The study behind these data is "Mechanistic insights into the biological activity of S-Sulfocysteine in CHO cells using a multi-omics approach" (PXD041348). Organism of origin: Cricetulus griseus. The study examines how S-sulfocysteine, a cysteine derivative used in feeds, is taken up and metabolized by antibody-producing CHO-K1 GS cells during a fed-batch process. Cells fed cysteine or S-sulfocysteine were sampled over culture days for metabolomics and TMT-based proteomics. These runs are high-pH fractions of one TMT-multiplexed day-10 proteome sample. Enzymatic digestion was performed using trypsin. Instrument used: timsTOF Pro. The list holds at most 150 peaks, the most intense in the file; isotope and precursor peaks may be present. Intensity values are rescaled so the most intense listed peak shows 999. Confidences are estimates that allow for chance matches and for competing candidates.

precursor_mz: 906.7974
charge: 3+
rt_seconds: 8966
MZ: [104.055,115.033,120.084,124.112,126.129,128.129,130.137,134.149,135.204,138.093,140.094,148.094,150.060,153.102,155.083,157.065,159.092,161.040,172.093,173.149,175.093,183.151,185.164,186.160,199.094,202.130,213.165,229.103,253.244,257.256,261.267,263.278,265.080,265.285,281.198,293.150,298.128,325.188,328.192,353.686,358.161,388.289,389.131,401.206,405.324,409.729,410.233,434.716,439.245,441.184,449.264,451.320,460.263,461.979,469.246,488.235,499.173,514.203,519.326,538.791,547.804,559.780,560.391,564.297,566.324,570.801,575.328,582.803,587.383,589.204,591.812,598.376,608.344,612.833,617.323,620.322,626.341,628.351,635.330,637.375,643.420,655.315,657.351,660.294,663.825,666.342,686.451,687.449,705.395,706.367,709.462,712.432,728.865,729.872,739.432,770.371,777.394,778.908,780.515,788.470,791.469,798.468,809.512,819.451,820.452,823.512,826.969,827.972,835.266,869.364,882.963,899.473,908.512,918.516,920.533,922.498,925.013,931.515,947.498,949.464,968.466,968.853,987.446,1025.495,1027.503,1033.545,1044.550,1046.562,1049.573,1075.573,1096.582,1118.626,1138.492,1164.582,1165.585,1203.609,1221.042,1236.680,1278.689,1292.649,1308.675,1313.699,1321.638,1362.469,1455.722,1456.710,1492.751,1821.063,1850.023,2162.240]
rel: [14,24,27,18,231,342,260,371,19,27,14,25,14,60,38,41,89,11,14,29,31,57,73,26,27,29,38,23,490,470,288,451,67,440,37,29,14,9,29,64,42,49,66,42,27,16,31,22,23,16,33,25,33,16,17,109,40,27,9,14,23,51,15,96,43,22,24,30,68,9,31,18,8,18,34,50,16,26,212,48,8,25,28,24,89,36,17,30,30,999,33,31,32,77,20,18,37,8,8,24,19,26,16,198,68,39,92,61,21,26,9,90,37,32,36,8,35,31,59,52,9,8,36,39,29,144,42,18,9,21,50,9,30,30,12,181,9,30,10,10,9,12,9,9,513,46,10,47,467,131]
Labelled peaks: 869.364: y7 | 1455.722: y10 +PGK[+304.2071] | 449.264: b2 +[+304.2071]-SG | 564.297: b3 +D | 635.330: b4 +A | 706.367: b5 +A | 819.451: b6 +I | 918.516: b7 +V | 1033.545: b8 +D | 1164.582: b9 +M | 1850.023: b13 | 617.323: b4-H2O | 389.131: PMC[+57.0215] internal | 587.383: PGK[+304.2071] internal | 686.451: VPGK[+304.2071] internal | 104.055: imm. M | 126.129: reporter ion | 128.129: reporter ion | 130.137: reporter ion | 134.149: reporter ion | 820.452: b6 iso1 | 1165.585: b9 iso1
Peptide call: [+304.2071]-SGDAAIVDMVPGK[+304.2071]PMC[+57.0215]VESF [secure, 99%]
Mods: a TMTpro tag on the N-terminus, a TMTpro tag on K13 and carbamidomethylation on C16; Elemental formula: C106[13C]14H194N24[15N]4O36S3; Monoisotopic mass: 2717.3724 Da; Error: -0.7 ppm; Intensity explained: 41%; Bonds covered: 10 of 19; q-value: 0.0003; Observed mass: 2717.370 Da; Order taken from the database: S1-G2, P11-K13, P14-F20